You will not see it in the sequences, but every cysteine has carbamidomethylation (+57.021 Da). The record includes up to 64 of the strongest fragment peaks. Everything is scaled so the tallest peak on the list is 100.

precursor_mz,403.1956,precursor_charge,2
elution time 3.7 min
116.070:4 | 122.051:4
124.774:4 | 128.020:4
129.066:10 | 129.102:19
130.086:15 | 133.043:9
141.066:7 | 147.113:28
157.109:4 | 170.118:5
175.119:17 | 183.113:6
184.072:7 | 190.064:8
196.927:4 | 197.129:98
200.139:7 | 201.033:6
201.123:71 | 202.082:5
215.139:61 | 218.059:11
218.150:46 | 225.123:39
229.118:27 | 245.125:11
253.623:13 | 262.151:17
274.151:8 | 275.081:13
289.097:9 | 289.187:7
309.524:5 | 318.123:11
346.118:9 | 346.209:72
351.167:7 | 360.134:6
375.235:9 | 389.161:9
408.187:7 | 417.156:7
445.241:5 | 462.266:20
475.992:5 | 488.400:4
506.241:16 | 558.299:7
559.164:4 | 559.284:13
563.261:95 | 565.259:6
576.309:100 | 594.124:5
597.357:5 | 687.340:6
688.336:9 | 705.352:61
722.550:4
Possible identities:
#1 ELGCGAAK [99%]
Elemental formula: C32H56N10O12S; Mass error: -4.1 ppm; Bond coverage: 6 of 7; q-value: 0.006
Identified fragments:
int(GA): 129.07
y1-18: 129.10
y1-17: 130.09
C(cam) immonium: 133.04
y1: 147.11
int(GC-28): 190.06
y2-18: 200.14
y2-17: 201.12
a2: 215.14
int(GC): 218.06
y2: 218.15
b2-18: 225.12
y5^2+: 253.62
int(GCG): 275.08
int(CGA): 289.10
y3: 289.19
int(GCGA): 346.12
y4: 346.21
int(CGAA): 360.13
y5: 506.24
y6: 563.26
Another precursor seems to contribute: VENSISR (2+, m/z 402.71): y1 175.12, b2 229.12, y2 262.15, y3 375.24, y4 462.27, y5 576.31, y6 705.35

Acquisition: Digestion of the proteins employed trypsin. Analysis was carried out on Q Exactive.